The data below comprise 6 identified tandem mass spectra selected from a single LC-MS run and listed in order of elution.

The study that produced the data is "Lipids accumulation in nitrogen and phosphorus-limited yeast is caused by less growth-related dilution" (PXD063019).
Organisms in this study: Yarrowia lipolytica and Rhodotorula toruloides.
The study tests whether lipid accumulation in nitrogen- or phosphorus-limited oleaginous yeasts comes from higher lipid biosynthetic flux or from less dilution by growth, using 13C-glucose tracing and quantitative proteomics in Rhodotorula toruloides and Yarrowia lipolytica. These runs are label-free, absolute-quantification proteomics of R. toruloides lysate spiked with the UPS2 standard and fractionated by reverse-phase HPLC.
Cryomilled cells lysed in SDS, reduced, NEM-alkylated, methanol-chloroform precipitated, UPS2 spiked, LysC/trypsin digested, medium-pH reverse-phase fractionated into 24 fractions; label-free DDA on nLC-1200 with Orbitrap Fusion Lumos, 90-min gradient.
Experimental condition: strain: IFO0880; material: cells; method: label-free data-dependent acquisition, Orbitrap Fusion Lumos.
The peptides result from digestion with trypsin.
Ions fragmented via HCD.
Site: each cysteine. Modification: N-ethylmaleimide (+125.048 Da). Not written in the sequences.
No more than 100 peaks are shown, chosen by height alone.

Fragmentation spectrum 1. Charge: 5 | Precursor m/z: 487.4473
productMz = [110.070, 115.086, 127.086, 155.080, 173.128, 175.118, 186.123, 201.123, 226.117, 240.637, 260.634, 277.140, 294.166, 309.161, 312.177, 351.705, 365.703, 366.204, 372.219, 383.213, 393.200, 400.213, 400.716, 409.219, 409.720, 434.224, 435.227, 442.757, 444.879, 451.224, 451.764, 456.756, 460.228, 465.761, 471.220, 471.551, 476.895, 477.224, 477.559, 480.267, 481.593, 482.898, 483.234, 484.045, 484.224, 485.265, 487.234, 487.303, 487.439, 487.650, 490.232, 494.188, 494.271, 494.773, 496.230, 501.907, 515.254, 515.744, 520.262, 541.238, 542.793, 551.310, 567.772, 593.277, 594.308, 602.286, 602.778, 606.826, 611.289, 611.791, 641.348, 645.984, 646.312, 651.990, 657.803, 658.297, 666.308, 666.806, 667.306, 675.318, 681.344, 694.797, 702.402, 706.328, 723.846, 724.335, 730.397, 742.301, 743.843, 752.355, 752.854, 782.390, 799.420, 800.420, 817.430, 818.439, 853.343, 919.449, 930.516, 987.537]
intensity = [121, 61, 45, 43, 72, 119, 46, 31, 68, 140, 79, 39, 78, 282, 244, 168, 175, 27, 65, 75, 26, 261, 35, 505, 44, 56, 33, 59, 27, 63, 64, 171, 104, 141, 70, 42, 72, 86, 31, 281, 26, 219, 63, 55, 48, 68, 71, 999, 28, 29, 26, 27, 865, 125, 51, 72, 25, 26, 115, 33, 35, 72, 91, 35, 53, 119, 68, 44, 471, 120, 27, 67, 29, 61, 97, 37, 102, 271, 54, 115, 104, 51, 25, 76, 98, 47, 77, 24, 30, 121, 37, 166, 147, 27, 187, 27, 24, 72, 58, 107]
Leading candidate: HRPEPLSLGPQSSQHTSNPAHR - very strong, 99%
Theoretical neutral mass: 2432.2058 Da
Bond coverage: 18 of 21
Annotated peaks:
* 110.070 = imm. H
* 127.086 = internal GP-CO
* 155.080 = internal GP
* 173.128 = internal LS-CO
* 175.118 = y1
* 201.123 = internal LS
* 226.117 = internal PQ
* 240.637 = y4++
* 260.634 = b4++
* 277.140 = b2-NH3
* 294.166 = b2
* 309.161 = b5++
* 312.177 = y2
* 365.703 = b6++
* 366.204 = b6++ iso1
* 383.213 = y3
* 400.213 = b7-H2O++
* 400.716 = b7-H2O++ iso1
* 409.219 = b7++
* 409.720 = b7++ iso1
* 451.224 = y8-H2O++
* 456.756 = b8-H2O++
* 460.228 = y8++
* 465.761 = b8++
* 480.267 = y4
* 482.898 = y13+++
* 483.234 = y13+++ iso1
* 484.045 = parent-NH3^5
* 485.265 = b9-H2O++
* 494.271 = b9++
* 494.773 = b9++ iso1
* 501.907 = y14+++
* 515.254 = y9-H2O++
* 515.744 = y9-NH3++
* 520.262 = b4
* 542.793 = b10++
* 567.772 = y10++
* 594.308 = y5
* 602.286 = y11-H2O++
* 602.778 = y11-NH3++
* 606.826 = b11++
* 611.289 = y11++
* 611.791 = y11++ iso1
* 651.990 = b18+++
* 666.308 = y12-H2O++
* 666.806 = y12-NH3++
* 667.306 = y12-NH3++ iso1
* 675.318 = y12++
* 681.344 = y6
* 702.402 = a6
* 723.846 = y13++
* 730.397 = b6
* 743.843 = y14-NH3++
* 752.355 = y14++
* 752.854 = y14++ iso1
* 782.390 = y7
* 799.420 = b7-H2O
* 800.420 = b7-H2O iso1
* 817.430 = b7
* 818.439 = b7 iso1
* 919.449 = y8
* 930.516 = b8
* 987.537 = b9

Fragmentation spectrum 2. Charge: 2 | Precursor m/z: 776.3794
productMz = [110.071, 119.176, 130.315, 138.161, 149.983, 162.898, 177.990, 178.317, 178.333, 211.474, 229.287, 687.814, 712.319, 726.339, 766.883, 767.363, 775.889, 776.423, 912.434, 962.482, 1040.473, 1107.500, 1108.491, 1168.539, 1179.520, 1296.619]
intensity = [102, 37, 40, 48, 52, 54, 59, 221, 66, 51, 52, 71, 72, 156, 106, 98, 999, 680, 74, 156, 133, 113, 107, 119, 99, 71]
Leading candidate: AALQQQWAETSYR - strong, 90%
Theoretical neutral mass: 1550.7478 Da
Bond coverage: 5 of 12
Annotated peaks:
* 726.339 = y6
* 767.363 = parent-H2O++
* 912.434 = y7
* 1040.473 = y8
* 1168.539 = y9
* 1296.619 = y10

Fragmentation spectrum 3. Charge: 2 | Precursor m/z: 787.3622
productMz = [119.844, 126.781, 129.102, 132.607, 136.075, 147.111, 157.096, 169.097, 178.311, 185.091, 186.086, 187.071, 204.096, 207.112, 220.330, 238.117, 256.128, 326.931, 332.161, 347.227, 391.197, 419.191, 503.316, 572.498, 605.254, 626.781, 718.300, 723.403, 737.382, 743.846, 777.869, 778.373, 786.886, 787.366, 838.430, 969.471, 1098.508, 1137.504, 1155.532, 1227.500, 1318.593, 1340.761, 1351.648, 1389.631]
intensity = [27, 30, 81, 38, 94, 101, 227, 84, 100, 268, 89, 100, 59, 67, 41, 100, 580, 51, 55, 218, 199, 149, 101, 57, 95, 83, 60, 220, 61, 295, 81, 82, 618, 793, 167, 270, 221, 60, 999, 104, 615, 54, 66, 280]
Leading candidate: SPAYGEMDGYGVSLK - very strong, 99%
Theoretical neutral mass: 1572.7130 Da
Bond coverage: 11 of 14
Annotated peaks:
* 129.102 = y1-H2O
* 136.075 = imm. Y
* 147.111 = y1
* 157.096 = a2
* 169.097 = internal PA
* 185.091 = b2
* 187.071 = internal GE
* 238.117 = b3-H2O
* 256.128 = b3
* 332.161 = internal PAY
* 347.227 = y3
* 391.197 = a4
* 419.191 = b4
* 503.316 = y5
* 605.254 = b6
* 723.403 = y7
* 743.846 = y14++
* 787.366 = parent++
* 838.430 = y8
* 969.471 = y9
* 1098.508 = y10
* 1155.532 = y11
* 1227.500 = b12
* 1318.593 = y12
* 1389.631 = y13

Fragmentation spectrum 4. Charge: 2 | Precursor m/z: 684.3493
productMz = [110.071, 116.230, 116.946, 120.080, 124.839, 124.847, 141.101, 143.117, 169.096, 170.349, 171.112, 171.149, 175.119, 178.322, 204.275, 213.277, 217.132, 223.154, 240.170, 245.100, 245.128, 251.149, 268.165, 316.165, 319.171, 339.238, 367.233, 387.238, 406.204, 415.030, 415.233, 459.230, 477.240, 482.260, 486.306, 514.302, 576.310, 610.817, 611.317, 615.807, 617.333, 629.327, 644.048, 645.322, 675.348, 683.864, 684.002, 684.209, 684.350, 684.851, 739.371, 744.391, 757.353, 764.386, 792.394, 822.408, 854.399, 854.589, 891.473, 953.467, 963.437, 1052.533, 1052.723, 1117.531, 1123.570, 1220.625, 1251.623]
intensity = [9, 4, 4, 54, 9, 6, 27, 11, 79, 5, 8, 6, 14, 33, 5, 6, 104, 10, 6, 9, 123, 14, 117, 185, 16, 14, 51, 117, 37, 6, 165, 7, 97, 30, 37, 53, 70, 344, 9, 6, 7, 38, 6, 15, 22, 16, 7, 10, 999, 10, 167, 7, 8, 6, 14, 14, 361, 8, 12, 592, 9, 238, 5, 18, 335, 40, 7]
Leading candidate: FPAVVDYVASGSR - very strong, 99%
Theoretical neutral mass: 1366.6881 Da
Bond coverage: 11 of 12
Annotated peaks:
* 120.080 = imm. F
* 141.101 = internal PA-CO
* 143.117 = internal AV-CO
* 169.096 = internal PA
* 171.112 = internal AV
* 175.119 = y1
* 217.132 = a2
* 245.128 = b2
* 268.165 = internal PAV
* 316.165 = b3
* 319.171 = y3
* 367.233 = internal PAVV
* 387.238 = a4
* 406.204 = y4
* 415.233 = b4
* 459.230 = y5-H2O
* 477.240 = y5
* 482.260 = internal PAVVD
* 486.306 = a5
* 514.302 = b5
* 576.310 = y6
* 610.817 = y12++
* 611.317 = y12++ iso1
* 629.327 = b6
* 645.322 = internal PAVVDY
* 675.348 = parent-H2O++
* 684.350 = parent++
* 684.851 = parent++ iso1
* 739.371 = y7
* 792.394 = b7
* 854.399 = y8
* 953.467 = y9
* 1052.533 = y10
* 1123.570 = y11
* 1220.625 = y12

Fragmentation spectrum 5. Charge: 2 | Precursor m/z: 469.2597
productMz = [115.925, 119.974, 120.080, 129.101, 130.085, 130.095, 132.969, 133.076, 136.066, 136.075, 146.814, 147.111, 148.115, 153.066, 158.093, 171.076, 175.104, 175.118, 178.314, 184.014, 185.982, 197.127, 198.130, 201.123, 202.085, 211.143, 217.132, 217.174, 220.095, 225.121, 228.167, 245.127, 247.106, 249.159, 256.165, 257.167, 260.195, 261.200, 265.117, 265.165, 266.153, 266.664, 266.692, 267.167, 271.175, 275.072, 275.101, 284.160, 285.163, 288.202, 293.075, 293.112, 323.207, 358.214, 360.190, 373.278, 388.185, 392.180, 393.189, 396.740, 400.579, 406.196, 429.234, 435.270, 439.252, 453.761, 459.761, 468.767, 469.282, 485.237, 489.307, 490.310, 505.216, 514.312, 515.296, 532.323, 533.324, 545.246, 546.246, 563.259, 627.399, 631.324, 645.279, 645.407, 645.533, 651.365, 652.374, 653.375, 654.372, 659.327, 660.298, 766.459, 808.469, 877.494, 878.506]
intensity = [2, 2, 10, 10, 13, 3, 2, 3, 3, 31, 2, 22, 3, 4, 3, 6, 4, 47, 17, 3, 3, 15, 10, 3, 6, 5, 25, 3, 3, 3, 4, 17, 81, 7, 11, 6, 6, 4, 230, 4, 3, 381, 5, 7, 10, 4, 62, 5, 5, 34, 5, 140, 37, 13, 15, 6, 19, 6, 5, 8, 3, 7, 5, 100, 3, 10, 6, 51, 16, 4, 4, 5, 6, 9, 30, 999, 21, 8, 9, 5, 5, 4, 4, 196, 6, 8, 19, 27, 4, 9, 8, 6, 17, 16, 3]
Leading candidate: EYLPFLR - very strong, 99%
Theoretical neutral mass: 936.5069 Da
Bond coverage: 6 of 6
Annotated peaks:
* 120.080 = imm. F
* 136.075 = imm. Y
* 158.093 = y1-NH3
* 175.118 = y1
* 211.143 = internal LP
* 217.132 = internal PF-CO
* 245.127 = internal PF
* 265.117 = a2
* 266.664 = y4++
* 267.167 = y4++ iso1
* 271.175 = y2-NH3
* 275.101 = b2-H2O
* 288.202 = y2
* 293.112 = b2
* 323.207 = y5++
* 358.214 = internal LPF
* 388.185 = b3-H2O
* 406.196 = b3
* 435.270 = y3
* 485.237 = b4-H2O
* 514.312 = y4-H2O
* 515.296 = y4-NH3
* 532.323 = y4
* 533.324 = y4 iso1
* 645.407 = y5
* 808.469 = y6

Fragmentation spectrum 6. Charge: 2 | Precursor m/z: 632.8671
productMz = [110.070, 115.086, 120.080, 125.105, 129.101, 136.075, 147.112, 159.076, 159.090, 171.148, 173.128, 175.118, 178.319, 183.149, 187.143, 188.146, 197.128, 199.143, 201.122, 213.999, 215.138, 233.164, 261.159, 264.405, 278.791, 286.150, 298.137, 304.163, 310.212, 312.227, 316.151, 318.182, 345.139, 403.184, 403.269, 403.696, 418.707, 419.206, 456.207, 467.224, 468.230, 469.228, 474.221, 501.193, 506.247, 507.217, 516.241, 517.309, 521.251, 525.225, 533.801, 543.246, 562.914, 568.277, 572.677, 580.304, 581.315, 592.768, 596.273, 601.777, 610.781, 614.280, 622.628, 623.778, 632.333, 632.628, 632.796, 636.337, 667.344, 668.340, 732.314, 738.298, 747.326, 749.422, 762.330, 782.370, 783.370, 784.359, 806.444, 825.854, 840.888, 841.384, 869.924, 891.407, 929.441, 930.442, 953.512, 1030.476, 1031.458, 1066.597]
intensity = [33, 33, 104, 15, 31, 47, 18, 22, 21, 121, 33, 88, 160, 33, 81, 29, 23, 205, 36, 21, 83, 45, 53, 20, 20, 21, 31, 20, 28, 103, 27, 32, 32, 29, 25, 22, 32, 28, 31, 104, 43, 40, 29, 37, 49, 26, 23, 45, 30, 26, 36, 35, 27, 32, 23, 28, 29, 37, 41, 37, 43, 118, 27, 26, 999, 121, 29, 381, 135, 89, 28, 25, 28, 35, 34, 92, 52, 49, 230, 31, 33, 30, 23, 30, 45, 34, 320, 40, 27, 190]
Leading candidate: VVIFGIPGSFTK - very strong, 99%
Theoretical neutral mass: 1263.7227 Da
Bond coverage: 6 of 11
Annotated peaks:
* 120.080 = imm. F
* 129.101 = y1-H2O
* 147.112 = y1
* 171.148 = a2
* 199.143 = b2
* 312.227 = b3
* 318.182 = internal IFG
* 533.801 = y10++
* 636.337 = y6
* 749.422 = y7
* 806.444 = y8
* 953.512 = y9
* 1066.597 = y10